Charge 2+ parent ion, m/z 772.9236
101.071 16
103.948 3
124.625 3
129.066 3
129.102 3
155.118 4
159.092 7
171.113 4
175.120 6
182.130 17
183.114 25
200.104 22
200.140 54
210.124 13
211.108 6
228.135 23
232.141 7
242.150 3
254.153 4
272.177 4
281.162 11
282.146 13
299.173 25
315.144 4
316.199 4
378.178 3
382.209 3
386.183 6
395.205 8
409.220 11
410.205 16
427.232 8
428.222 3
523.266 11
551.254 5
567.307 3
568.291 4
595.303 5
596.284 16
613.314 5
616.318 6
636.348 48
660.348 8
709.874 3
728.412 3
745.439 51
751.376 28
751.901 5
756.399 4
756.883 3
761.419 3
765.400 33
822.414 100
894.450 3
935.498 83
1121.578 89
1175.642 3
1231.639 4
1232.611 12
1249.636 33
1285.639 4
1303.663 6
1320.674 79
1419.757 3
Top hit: unknown
Precursor neutral mass: 1543.833 Da

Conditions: The analysed material came from Saccharomyces cerevisiae. The sample: material: mitochondria; genotype: fmp40 deletion; method: Orbitrap Exploris 480, DDA positive mode. For digestion, trypsin was used. Fragmented by HCD.